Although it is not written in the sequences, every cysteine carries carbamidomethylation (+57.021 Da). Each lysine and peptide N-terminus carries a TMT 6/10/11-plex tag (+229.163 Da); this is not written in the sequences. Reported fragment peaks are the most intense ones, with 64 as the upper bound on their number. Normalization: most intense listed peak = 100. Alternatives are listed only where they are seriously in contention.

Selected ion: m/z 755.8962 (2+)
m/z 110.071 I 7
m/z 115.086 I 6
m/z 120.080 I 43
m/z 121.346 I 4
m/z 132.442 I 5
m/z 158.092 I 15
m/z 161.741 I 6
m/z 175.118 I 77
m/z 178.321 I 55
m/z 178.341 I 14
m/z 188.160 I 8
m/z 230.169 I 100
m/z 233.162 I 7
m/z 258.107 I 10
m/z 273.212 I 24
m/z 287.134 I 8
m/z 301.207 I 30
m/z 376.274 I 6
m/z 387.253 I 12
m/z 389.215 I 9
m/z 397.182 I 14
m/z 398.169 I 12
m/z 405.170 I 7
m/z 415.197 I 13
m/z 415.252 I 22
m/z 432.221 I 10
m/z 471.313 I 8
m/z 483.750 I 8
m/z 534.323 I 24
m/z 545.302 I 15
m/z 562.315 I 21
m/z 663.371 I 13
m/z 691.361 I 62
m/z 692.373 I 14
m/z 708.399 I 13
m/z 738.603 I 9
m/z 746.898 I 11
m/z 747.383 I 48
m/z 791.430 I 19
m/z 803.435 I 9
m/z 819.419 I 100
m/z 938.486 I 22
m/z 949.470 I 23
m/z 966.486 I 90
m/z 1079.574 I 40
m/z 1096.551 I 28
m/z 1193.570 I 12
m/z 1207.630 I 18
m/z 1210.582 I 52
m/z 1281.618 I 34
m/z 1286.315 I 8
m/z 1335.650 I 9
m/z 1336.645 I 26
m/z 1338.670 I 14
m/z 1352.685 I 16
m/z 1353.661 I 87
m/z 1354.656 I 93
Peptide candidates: {"ANFEQFLQER": 0.99}
Mods: only the fixed ones
Precursor error: -0.0 ppm
Matched intensity: 66%
Cleavages seen: 9 of 9
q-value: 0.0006
Species: Homo sapiens
Peptide ends: one end was not made by the enzyme
Stretches of unproven order: none
Peak annotations: 230.169 (whole tag), 819.419 (b5), 966.486 (b6), 175.118 (y1), 691.361 (b4), 1210.582 (y9), 747.383 (precursor-NH3²⁺), 120.080 (imm F), 1079.574 (b7), 301.207 (b1), 1096.551 (y8), 273.212 (a1), 534.323 (a3), 949.470 (y7), 415.252 (b2), 938.486 (a6), 562.315 (b3), 791.430 (a5), 1207.630 (b8), 158.092 (y1-NH3), 545.302 (y4), 692.373 (y5), 415.197 (y3-NH3), 387.253 (a2), 1193.570 (y9-NH3), 746.898 (precursor-H2O²⁺), 432.221 (y3), 258.107 (internal EQ), 389.215 (internal QFL), 287.134 (y2-NH3)

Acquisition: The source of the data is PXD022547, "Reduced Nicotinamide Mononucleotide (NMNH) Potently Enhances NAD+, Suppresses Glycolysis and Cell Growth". The biological source of the sample is Homo sapiens. Proteins extracted in 8 M urea, reduced, alkylated, trypsin digested 14 h, TMT sixplex labelled, pooled, desalted, HPLC fractionated; nano-LC-MS/MS on Orbitrap Fusion Lumos in data-dependent acquisition. Recorded for this sample: material: cultured cells. Digestion was done with trypsin. Fragmentation: HCD; instrument: Orbitrap Fusion Lumos.